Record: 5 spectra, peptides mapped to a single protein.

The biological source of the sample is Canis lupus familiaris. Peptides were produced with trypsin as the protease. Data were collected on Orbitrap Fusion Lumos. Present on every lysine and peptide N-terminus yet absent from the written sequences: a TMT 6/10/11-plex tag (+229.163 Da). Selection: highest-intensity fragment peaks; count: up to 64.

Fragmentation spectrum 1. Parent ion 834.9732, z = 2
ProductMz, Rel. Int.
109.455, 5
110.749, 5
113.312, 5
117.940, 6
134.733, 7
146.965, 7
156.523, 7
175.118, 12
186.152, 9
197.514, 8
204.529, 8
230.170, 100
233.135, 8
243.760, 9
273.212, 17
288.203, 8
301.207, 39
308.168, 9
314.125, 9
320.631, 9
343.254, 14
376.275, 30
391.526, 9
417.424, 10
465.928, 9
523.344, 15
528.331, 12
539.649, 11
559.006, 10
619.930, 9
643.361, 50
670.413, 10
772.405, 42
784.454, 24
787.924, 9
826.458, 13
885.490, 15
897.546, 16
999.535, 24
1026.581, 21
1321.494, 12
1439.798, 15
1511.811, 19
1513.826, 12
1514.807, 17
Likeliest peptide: ALNDEINFFK
Match probability: 99%
Alternatives: none in contention
Peak annotations:
tag ion 230.170
b4 643.361
b5 772.405
b1 301.207
y1 376.275
y4 784.454
b7 999.535
y6 1026.581
a1 273.212
y5 897.546
y2 523.344
b6 885.490
precursor-NH3++ 826.458
b3 528.331
y3 670.413

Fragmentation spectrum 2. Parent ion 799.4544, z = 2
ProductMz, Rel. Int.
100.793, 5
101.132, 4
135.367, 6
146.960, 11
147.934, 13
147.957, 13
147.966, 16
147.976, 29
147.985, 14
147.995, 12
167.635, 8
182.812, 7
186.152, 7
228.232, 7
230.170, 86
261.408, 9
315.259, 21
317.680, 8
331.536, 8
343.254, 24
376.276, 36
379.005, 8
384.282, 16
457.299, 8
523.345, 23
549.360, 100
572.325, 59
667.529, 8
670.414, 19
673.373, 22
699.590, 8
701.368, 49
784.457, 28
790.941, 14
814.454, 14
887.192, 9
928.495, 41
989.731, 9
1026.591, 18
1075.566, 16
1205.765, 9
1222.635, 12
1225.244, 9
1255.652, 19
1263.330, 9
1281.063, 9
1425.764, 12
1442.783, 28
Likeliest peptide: LNDEINFFK
Match probability: 99%
Alternatives: none in contention
Peak annotations:
tag ion 230.170
b3 572.325
b4 701.368
b6 928.495
y1 376.276
y4 784.457
b1 343.254
y2 523.345
a4 673.373
a1 315.259
y3 670.414
y8 1255.652
y6 1026.591
b7 1075.566
b5 814.454
precursor-NH3++ 790.941
b8 1222.635
b2 457.299

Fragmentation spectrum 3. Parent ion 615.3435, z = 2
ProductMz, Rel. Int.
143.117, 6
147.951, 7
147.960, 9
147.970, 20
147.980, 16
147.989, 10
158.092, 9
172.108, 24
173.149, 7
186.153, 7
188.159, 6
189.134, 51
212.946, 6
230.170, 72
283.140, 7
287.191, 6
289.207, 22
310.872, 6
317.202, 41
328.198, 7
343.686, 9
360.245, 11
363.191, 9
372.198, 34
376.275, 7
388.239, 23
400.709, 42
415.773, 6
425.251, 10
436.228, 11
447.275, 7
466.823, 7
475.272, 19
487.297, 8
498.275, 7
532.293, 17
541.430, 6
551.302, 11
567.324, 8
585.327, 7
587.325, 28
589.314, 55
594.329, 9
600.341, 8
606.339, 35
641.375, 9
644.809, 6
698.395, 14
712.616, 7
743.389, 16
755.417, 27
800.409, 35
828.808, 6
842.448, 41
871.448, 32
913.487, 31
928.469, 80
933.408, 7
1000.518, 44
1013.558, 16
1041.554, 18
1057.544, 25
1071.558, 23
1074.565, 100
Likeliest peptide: SASGGPGGAGIR[Methyl]
Match probability: 90%
Alternatives: none in contention
Peak annotations:
b10 928.469
tag ion 230.170
b5 589.314
y1 189.134
y10 842.448
b1 317.202
precursor-H2O++ 606.339
b8 800.409
b9 871.448
y11 913.487
y9 755.417
y1-NH3 172.108
b2 388.239
a1 289.207
b3 475.272
b11 1041.554
b4 532.293
a11 1013.558
b7 743.389
y8 698.395
a2 360.245
y7 641.375
y5 487.297
a3 447.275
internal-PGGA 283.140

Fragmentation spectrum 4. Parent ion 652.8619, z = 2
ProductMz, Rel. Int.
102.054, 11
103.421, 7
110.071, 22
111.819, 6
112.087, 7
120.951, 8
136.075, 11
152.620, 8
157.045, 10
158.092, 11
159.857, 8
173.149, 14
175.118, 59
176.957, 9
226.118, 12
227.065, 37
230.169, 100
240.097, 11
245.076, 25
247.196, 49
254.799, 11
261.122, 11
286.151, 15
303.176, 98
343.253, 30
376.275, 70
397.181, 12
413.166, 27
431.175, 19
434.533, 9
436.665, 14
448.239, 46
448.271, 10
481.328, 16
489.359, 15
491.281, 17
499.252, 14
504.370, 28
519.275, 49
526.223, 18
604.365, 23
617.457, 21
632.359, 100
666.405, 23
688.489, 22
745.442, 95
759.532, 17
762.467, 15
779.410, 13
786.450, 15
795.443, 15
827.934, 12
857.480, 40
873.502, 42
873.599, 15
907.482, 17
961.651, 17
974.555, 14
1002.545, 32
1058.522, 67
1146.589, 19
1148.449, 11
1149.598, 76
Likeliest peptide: W[Dioxidation]ALLQEQR
Match probability: 90%
Alternatives: none in contention
Peak annotations:
tag ion 230.169
b3 632.359
y2 303.176
b4 745.442
y1 175.118
b2 519.275
b1 448.239
b5 873.502
y7 857.480
b6 1002.545
a3 604.365
a2 491.281
y2-NH3 286.151
y6 786.450
internal-LQEQ 499.252
y1-NH3 158.092
Imm-E 102.054
Imm-R-NH3 112.087

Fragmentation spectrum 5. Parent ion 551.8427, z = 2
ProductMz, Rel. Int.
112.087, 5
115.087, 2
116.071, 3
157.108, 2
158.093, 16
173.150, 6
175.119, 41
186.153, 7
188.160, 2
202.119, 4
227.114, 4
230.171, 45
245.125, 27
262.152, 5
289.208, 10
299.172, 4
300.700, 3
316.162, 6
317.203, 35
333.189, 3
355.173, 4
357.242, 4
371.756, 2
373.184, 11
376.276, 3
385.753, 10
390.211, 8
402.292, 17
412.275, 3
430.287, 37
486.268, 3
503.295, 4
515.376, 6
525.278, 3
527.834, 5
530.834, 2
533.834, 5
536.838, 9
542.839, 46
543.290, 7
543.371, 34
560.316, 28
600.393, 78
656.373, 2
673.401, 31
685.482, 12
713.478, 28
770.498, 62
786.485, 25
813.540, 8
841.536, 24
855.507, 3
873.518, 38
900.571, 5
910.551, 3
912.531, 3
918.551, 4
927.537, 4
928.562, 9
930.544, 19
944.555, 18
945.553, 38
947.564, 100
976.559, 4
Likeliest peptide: SLLGLGASR
Match probability: 99%
Alternatives: none in contention
Peak annotations:
b4 600.393
b6 770.498
precursor-H2O++ 542.839
tag ion 230.171
y1 175.119
b2 430.287
b1 317.203
b3 543.371
y7 673.401
b5 713.478
y6 560.316
y2-NH3 245.125
y8 786.485
b7 841.536
a2 402.292
y1-NH3 158.093
a5 685.482
y4-NH3 373.184
a1 289.208
b8 928.562
a7 813.540
y4 390.211
y6-NH3 543.290
y3-NH3 316.162
a3 515.376
a8 900.571
y2 262.152
Imm-R-NH3 112.087
y5 503.295
internal-GLGA 299.172
y5-NH3 486.268
y3 333.189
b2-H2O 412.275
b8-H2O 910.551
y7-NH3 656.373
y1-H2O 157.108

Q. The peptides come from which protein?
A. Keratin, type II cytoskeletal 7 (KRT86, A0A8I3PV96).

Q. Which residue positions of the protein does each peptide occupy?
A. SLLGLGASR (38-46), SASGGPGGAGIR (53-64), WALLQEQR (123-130), ALNDEINFFK (217-226), LNDEINFFK (218-226).

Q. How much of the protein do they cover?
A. Covered residues: 39/558 (7%).